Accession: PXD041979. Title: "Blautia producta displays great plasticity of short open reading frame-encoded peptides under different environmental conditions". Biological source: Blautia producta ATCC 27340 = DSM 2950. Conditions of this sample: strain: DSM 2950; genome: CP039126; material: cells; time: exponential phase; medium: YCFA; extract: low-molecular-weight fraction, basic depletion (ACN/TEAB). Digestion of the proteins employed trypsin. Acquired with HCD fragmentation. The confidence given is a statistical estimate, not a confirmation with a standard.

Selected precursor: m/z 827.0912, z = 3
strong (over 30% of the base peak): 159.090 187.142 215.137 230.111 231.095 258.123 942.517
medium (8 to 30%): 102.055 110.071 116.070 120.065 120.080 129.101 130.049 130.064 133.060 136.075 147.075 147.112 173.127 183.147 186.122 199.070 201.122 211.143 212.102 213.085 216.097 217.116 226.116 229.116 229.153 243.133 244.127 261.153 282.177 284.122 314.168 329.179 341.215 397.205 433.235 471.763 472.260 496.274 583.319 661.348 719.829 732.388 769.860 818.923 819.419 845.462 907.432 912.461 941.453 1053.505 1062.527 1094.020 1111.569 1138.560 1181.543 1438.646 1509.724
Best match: WAVQLIQSNFDNVPLALDTANK, carrying a sodium ion in place of a proton (+21.982 Da) at an undetermined site
Reliability: toss-up
Explained peaks: y1+ (147.112); y2+ (261.153); y4+ (433.235); y6+ (661.348); y7+ (732.388); y8+ (845.462); y9+ (942.517); y9++ (471.763); y17++ (941.453); y20++ (1111.569); b2+ (258.123); b12+ (1438.646); y1-H2O+ (129.101); y2-NH3+ (244.127); y19-NH3++ (1053.505); y21-NH3++ (1138.560); PLA internal (282.177); IQS internal (329.179); VQL internal (341.215); imm. F (120.080); imm. W (159.090)